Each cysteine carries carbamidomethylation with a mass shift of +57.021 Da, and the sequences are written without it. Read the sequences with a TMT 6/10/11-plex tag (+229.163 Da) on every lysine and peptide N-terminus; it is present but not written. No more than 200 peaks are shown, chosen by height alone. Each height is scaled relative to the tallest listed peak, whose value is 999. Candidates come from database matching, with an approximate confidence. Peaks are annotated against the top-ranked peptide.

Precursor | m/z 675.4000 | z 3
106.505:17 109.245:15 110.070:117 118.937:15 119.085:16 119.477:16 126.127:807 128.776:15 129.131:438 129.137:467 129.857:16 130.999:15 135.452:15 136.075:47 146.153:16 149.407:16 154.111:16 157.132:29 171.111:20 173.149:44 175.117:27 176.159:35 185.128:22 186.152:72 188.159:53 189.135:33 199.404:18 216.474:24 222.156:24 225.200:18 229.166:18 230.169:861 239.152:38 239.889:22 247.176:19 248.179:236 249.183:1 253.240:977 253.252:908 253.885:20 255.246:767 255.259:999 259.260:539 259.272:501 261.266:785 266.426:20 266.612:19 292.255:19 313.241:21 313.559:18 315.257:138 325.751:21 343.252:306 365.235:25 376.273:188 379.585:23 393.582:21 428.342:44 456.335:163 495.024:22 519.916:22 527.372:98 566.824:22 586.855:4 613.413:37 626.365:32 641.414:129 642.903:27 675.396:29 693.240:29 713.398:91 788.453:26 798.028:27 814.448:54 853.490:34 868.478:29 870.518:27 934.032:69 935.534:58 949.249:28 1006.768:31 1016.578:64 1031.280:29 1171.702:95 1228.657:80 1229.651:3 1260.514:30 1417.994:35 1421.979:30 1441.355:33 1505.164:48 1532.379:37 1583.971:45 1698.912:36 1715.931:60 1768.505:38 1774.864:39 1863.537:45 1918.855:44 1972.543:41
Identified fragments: 230.169 = intact tag, 126.127 = reporter ion, 129.137 = reporter ion, 129.131 = reporter ion, 343.252 = b1, 376.273 = y1, 456.335 = b2, 315.257 = a1, 641.414 = b4, 527.372 = b3, 1171.702 = y6, 713.398 = y4, 814.448 = y5, 136.075 = imm(Y), 428.342 = a2, 853.490 = b6, 626.365 = y3, 675.396 = prec+++
Best candidate: LIANPDKTSSYK
Match probability: 0.90
Modifications: only the fixed ones
Molecular formula: C83[13C]12H157N18[15N]3O26
Theoretical neutral mass: 2023.1922 Da
Precursor mass error: -6.9 ppm
Backbone bonds with an ion: 9 of 11
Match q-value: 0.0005
Protein match: Glutamate carboxypeptidase 2 (MGAL_10B071643, A0A8B6F005)
Protein's organism: Mytilus galloprovincialis
Measured neutral mass: 2023.178 Da
Residues the ladder does not order: P5-D6, S10-Y11

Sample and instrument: In terms of species, the sample is from Mytilus galloprovincialis. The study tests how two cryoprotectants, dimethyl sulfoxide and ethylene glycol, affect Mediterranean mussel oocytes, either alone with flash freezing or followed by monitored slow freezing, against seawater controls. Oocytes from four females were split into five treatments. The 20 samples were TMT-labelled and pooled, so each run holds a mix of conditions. Sample conditions: material: oocytes; multiplexed conditions: seawater control, DMSO 1.5 M, ethylene glycol 1.5 M, each cryoprotectant with flash freezing or monitored slow freezing; fraction: 7. Peptides were generated by digestion with trypsin. These spectra were measured on LTQ Orbitrap Elite.